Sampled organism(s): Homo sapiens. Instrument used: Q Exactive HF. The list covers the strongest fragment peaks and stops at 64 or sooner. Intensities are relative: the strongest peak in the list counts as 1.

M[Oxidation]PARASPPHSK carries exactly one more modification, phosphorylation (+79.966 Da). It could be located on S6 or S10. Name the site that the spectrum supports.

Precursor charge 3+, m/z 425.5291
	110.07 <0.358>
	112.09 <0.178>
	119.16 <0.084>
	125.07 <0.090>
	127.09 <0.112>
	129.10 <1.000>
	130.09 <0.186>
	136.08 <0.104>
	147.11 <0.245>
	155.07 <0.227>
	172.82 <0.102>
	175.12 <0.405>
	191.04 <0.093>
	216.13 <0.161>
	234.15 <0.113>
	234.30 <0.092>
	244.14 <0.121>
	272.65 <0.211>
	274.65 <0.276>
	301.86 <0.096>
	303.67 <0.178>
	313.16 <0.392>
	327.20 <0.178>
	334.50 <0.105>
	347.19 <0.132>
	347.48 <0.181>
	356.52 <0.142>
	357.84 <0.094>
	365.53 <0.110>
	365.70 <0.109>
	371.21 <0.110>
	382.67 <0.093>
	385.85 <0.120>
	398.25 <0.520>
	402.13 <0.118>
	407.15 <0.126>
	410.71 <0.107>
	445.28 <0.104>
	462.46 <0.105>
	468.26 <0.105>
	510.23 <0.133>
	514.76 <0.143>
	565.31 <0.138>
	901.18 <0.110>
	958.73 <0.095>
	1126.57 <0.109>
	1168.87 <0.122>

The ions y(2) at 234.15, y(3) at 371.21 and y(5) at 565.31 fit S6 and not S10. The residue carrying it is S6: M[Oxidation]PARAS[Phospho]PPHSK.

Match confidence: 0.99
Annotation:
147.11	y(1)
234.15	y(2)
371.21	y(3)
468.26	y(4)
565.31	y(5)
129.10	y(1)-18
130.09	y(1)-17
216.13	y(2)-18
274.65	y(5)-17^2
110.07	H immonium
112.09	R-17 immonium